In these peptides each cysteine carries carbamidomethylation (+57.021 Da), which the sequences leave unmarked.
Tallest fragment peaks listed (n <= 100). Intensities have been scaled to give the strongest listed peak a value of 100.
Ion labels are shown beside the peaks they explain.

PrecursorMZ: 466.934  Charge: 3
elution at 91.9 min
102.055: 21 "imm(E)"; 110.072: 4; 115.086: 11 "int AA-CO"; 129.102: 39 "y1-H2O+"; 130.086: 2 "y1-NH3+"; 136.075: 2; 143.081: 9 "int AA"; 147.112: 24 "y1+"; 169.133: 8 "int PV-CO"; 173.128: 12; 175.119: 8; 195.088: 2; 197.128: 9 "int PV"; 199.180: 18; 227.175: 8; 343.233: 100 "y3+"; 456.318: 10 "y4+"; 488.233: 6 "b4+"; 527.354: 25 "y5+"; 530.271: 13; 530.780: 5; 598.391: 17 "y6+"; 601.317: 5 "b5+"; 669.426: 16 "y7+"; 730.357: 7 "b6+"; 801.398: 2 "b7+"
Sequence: TKEELEAAAIPVK
Reliability: very high, 98%
Mods: none | Chemical formula: C62H107N15O21 | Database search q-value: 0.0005 | Protein match: Lysine--tRNA ligase (lysS, Q88MS3) | Taxon: Pseudomonas putida

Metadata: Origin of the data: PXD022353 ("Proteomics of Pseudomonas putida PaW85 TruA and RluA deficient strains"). Species sampled: Pseudomonas putida KT2440. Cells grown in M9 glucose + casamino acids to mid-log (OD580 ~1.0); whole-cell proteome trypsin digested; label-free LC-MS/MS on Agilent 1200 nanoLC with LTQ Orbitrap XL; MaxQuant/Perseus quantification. Recorded for this sample: strain: PaW85 (KT2440 isogenic); material: whole cells; genotype: truA deletion; medium: M9 glucose + casamino acids; time: mid-log phase. Proteolytic enzyme: trypsin. Instrument used: LTQ Orbitrap XL.